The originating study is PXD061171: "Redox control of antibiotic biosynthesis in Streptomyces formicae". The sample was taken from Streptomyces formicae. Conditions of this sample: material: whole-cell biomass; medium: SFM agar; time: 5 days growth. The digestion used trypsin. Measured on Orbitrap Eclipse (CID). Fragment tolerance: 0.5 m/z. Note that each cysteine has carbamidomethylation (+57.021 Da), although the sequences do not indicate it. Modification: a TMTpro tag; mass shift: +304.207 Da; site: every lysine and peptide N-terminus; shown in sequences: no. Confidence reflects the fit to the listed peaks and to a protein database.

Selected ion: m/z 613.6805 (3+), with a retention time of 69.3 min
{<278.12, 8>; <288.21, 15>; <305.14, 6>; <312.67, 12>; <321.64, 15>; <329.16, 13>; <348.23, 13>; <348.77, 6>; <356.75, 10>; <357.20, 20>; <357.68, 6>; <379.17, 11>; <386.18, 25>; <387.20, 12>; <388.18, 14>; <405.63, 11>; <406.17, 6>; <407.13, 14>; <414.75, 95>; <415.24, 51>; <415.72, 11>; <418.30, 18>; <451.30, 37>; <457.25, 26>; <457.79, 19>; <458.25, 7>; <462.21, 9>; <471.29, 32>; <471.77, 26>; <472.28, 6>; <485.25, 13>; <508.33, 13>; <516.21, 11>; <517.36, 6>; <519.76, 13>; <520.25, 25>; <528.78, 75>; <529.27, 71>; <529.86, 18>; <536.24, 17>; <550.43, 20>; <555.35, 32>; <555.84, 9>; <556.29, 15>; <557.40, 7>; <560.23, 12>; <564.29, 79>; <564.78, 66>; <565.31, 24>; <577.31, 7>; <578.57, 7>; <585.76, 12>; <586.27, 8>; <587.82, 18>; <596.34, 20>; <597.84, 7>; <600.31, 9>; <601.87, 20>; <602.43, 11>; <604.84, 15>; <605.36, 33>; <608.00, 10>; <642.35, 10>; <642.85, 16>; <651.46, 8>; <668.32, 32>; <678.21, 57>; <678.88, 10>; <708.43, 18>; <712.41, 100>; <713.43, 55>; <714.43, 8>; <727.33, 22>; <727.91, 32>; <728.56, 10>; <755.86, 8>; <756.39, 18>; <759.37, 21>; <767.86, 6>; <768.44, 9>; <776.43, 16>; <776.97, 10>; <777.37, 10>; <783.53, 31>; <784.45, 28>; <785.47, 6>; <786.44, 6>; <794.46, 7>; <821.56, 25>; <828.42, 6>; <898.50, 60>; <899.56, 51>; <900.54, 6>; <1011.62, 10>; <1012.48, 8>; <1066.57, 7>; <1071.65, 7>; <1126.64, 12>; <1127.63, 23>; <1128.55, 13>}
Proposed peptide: LHSADIDAPVVELR
Est. probability: 99%
Other candidates: none found
Modifications: only the fixed ones
Theoretical neutral mass: 1838.0223 Da
Error: -1.4 ppm
Matched intensity: 34%
Bonds covered: 10 of 13
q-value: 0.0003
Ion assignments: 712.41: y6; 414.75: b5++; 528.78: b7++; 564.78: b8++; 898.50: y8; 471.29: b6++; 555.35: b2; 783.53: y7; 1127.63: b8; 357.20: b4++ or y6++; 418.30: b1; 642.85: y12++; 776.43: b12++; 288.21: y2; 1128.55: b8 13C; 1126.64: y10; 516.21: y4; 642.35: b3; 1011.62: y9; 608.00: precursor-H2O+++; 1012.48: y9 13C; 278.12: b2++; 828.42: b5